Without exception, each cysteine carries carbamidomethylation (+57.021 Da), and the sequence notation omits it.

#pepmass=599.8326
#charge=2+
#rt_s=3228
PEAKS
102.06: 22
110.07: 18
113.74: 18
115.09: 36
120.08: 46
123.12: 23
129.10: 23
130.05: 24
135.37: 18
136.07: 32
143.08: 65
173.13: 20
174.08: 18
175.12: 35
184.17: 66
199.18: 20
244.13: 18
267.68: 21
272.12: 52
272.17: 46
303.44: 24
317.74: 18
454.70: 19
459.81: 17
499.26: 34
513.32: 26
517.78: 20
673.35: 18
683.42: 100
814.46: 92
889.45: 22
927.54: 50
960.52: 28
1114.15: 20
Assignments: [(102.06, "E immonium"), (115.09, "a2"), (143.08, "b2"), (175.12, "y1"), (244.13, "a3"), (272.12, "b3"), (272.17, "y2"), (513.32, "y4"), (683.42, "y6"), (814.46, "y7"), (927.54, "y8")]
What it could be:
- AAELMGIQIPR	almost certain
Molecular formula: C52H91N15O15S
Matched intensity: 49%
Cleavages seen: 7 of 10
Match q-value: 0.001
Protein match: NADH-quinone oxidoreductase subunit G (nuoG, P9WIV9)
Location: 37-47
Taxon: Mycobacterium tuberculosis
Order not fixed by the main ion series: G6-I7, Q8-I9

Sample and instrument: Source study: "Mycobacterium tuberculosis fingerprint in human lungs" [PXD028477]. The study covers Homo sapiens and Mycobacterium tuberculosis H37Rv. Experimental condition: material: exhaled breath condensate; extract: total protein, trypsin digest. Digestion of the proteins employed trypsin. MS instrument: Q Exactive HF-X.